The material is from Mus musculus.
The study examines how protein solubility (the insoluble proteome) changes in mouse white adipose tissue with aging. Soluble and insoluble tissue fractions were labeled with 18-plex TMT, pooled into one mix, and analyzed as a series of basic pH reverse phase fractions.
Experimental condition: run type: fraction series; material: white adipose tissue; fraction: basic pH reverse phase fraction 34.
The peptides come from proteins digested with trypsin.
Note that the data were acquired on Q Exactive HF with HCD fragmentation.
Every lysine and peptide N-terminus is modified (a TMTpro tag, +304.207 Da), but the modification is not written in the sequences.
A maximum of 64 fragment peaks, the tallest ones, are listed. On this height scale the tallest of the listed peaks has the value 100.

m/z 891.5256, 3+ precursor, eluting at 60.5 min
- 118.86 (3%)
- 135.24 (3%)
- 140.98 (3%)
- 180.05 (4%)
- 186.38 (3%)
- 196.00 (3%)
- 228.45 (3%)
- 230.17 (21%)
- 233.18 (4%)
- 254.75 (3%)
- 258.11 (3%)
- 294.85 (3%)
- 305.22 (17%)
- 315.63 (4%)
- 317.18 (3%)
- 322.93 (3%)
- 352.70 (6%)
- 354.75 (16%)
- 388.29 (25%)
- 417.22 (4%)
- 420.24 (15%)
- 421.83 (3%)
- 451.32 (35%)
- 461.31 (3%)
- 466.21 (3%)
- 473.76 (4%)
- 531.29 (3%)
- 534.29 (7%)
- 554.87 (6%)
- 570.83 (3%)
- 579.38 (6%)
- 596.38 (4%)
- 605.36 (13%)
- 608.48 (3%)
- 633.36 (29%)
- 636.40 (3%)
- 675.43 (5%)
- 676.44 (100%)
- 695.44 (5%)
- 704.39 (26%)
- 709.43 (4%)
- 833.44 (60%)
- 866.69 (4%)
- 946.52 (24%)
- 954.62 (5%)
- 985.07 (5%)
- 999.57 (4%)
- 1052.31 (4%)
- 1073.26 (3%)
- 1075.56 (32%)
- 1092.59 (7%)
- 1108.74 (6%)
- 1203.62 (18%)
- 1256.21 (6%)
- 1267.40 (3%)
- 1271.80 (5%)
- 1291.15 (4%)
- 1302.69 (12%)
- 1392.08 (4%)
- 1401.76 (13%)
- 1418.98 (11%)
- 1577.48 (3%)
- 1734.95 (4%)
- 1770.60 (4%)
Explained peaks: 451.32 [y1+]; 579.38 [y2+]; 676.44 [y3+]; 1108.74 [y4+]; 554.87 [y4++]; 1271.80 [y5+]; 636.40 [y5++]; 420.24 [b1+]; 534.29 [b2+]; 633.36 [b3+]; 704.39 [b4+]; 833.44 [b5+]; 946.52 [b6+]; 1075.56 [b7+]; 1203.62 [b8+]; 1302.69 [b9+]; 1401.76 [b10+]; 605.36 [a3+]; 258.11 [int. EQ]; 596.38 [int. YK]; 695.44 [int. VYK]; 305.22 [cleaved tag]
Best hit: DNVAELEQVVYKPQK
Reliability: 99%
Alternative assignments: none
Modifications: only the fixed ones; Error: +6.8 ppm; Observed mass: 2671.555 Da